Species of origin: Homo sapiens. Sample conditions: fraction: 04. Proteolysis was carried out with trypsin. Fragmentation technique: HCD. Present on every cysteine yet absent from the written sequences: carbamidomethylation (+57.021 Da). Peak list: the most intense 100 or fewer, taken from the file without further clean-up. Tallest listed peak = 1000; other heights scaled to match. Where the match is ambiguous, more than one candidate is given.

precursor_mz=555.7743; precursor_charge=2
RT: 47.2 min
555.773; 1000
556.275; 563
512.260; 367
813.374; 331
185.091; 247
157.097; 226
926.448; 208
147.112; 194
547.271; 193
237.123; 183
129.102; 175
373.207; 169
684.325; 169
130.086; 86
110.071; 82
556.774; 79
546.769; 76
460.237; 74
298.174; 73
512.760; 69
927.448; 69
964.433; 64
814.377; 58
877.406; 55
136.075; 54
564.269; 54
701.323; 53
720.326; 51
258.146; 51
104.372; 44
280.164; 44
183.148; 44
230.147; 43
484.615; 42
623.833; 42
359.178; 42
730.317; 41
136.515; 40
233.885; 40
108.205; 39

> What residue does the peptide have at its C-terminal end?
K, that is, lysine.

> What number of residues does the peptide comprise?
10 residues in total.

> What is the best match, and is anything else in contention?
SPLEHSSPEK (near certain, 99%)

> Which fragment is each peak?
147.112 y1, 373.207 y3, 460.237 y4, 547.271 y5, 684.325 y6, 813.374 y7, 926.448 y8, 512.260 y9^2, 185.091 b2, 298.174 b3, 564.269 b5, 964.433 b9, 129.102 y1-H2O, 130.086 y1-NH3, 258.146 y2-H2O, 280.164 b3-H2O, 720.326 b7-H2O, 157.097 a2, 546.769 p-H2O^2, 555.773 p^2, 110.071 imm. H, 512.760 y9^2+i, 556.275 p^2+i, 556.774 p^2+2i, 814.377 y7+i, 927.448 y8+i

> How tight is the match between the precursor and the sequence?
The deviation from the calculated m/z of 555.7749 is -1.1 ppm.

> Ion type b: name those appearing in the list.
b2, b3, b5 and b9.

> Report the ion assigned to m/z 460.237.
What appears at m/z 460.237 is y4, namely the last 4 residues (SPEK), charge 1+.